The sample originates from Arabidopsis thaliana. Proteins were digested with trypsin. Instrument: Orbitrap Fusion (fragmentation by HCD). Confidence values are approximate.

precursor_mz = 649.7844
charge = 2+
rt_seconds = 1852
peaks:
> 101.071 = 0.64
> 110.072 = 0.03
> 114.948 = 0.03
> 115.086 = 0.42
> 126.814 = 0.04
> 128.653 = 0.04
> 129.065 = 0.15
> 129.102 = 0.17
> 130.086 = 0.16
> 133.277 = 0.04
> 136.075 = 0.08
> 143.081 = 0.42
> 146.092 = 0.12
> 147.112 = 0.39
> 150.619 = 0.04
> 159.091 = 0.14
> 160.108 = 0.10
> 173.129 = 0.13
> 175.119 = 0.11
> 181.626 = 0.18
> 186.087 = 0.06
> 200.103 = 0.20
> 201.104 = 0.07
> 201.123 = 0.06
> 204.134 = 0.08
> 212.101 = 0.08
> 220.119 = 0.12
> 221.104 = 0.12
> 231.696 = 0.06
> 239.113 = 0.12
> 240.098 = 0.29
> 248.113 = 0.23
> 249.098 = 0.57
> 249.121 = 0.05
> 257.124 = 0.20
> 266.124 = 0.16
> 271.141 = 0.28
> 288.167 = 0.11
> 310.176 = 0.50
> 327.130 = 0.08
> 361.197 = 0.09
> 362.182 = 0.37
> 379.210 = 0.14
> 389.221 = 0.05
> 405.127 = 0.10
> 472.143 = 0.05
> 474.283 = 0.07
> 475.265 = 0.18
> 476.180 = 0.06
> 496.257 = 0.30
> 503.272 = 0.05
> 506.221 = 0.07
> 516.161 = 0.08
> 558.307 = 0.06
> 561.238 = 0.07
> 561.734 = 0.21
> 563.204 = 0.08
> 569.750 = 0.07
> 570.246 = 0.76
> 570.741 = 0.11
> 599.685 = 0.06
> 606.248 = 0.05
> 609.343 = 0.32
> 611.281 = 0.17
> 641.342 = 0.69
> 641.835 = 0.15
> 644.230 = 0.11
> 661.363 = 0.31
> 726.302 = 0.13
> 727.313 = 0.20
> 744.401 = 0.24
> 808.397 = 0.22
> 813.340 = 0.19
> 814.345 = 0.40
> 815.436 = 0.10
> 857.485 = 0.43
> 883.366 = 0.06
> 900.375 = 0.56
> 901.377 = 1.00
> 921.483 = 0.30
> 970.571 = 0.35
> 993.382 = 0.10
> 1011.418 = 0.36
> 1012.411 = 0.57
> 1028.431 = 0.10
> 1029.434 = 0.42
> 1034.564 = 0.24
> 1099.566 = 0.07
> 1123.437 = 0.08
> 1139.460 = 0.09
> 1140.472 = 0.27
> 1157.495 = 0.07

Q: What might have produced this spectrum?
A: AAQQSSDDWYK - 99%

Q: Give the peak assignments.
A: 101.07 imm. Q; 115.09 a2; 129.10 y1-H2O; 130.09 y1-NH3; 136.08 imm. Y; 143.08 b2; 147.11 y1; 159.09 imm. W; 271.14 b3; 310.18 y2; 405.13 internal-SSDD; 496.26 y3; 611.28 y4; 726.30 y5; 813.34 y6; 900.38 y7; 1028.43 y8; 1139.46 y9-NH3

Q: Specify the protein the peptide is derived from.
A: Membrane-associated protein VIPP1, chloroplastic (VIPP1, O80796), residues 134 to 144 (shared; other genes: 3).